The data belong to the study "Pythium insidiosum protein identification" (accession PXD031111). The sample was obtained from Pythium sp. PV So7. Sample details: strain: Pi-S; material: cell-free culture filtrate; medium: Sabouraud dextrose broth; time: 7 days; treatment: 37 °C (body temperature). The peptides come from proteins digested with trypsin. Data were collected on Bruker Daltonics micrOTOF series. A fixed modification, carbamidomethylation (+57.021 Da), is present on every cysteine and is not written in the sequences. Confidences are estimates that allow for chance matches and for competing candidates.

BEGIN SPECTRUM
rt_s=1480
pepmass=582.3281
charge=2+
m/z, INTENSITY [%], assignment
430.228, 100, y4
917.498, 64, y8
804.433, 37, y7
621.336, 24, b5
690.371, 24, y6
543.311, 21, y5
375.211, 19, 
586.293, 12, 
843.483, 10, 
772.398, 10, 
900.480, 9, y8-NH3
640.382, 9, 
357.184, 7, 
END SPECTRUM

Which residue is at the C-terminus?
Lysine (K).

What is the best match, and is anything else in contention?
FVLNFIPEGK
Estimated probability: 0.99

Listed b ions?
b5.

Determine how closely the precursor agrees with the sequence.
Against the calculated m/z of 582.3266, the error is +2.6 ppm.

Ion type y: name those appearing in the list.
y4, y5, y6, y7 and y8.

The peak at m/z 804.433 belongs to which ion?
Ion: y7. m/z: 804.433. Corresponds to the last 7 residues (NFIPEGK), charge 1+.